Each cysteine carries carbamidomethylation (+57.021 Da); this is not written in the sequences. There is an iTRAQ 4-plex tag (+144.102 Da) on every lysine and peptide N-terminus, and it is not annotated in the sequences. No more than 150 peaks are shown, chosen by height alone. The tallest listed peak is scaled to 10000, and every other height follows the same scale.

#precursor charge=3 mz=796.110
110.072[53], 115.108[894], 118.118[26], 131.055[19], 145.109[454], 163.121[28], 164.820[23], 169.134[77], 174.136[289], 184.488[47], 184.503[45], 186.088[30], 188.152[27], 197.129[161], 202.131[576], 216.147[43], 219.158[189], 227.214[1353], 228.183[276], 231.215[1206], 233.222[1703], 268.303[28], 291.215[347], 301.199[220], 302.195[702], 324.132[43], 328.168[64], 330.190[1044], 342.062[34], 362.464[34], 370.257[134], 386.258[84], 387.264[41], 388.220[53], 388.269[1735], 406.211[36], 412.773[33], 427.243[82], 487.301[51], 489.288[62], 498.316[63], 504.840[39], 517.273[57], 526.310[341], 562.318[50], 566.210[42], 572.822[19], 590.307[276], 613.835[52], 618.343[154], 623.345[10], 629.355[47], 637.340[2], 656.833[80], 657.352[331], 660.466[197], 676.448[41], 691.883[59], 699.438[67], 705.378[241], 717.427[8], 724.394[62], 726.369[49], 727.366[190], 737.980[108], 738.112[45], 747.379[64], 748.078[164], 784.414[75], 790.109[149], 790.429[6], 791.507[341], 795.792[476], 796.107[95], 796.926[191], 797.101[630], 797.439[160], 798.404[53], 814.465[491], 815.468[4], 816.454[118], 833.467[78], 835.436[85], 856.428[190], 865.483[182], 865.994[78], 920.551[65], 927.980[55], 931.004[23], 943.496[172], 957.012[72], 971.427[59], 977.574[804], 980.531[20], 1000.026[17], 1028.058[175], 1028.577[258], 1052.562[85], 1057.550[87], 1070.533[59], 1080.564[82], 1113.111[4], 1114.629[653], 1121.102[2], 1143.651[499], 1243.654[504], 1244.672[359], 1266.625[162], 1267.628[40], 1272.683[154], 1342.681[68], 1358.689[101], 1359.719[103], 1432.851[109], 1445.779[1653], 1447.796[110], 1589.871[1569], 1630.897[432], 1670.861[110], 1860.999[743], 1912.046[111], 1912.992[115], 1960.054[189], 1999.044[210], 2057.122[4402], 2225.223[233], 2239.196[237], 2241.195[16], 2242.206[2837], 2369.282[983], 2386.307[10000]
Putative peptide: GQPVMVKDEHGEMKPK [99%]
PTMs: only the fixed ones; Calculated mass: 2385.2996 Da; Intensity explained: 59%; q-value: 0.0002; Order not shown by the fragments: none
Fragment annotation:
| m/z | ion |
|---|---|
| 110.07 | imm(H) |
| 115.11 | tag reporter |
| 145.11 | intact tag |
| 174.14 | a1+ |
| 202.13 | b1+ |
| 291.22 | y1+ |
| 302.20 | a2+ |
| 324.13 | int. EHG |
| 328.17 | int. PVM |
| 330.19 | b2+ |
| 370.26 | y2-H2O+ |
| 388.27 | y2+ |
| 427.24 | b3+ |
| 487.30 | int. VKD |
| 489.29 | y6++ |
| 498.32 | a4+ |
| 517.27 | int. KDE |
| 526.31 | b4+ |
| 590.31 | int. GEMK |
| 618.34 | int. MVKD |
| 629.36 | a5+ |
| 657.35 | b5+ |
| 660.47 | y3+ |
| 699.44 | int. PVMVK |
| 705.38 | b10++ |
| 790.11 | parent-H2O+++ |
| 790.43 | parent-NH3+++ |
| 791.51 | y4+ |
| 796.11 | parent+++ |
| 798.40 | b12++ |
| 814.47 | int. PVMVKD |
| 815.47 | int. PVMVKD 13C |
| 865.48 | y11++ |
| 920.55 | y5+ |
| 931.00 | y12++ |
| 977.57 | y6+ |
| 980.53 | y13++ |
| 1000.03 | b14++ |
| 1114.63 | y7+ |
| 1143.65 | b8+ |
| 1272.68 | b9+ |
| 1358.69 | y9+ |
| 1630.90 | y10+ |
| 1861.00 | y12+ |
| 1960.05 | y13+ |
| 1999.04 | b14+ |
| 2057.12 | y14+ |
| 2386.31 | parent+ |

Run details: Taxon: Neisseria gonorrhoeae. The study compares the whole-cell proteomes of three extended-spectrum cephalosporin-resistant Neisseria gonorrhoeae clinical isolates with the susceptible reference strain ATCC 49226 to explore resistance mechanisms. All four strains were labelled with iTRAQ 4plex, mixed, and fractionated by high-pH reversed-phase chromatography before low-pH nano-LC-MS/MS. The sample: material: cells; medium: GC agar; time: 20 h growth; extract: whole-cell lysate, tryptic peptides; itraq channels: reference strain ATCC 49226 (114) and three cephalosporin-resistant clinical isolates (115, 116, 117). Digested with trypsin. The mass spectrometer was Q Exactive.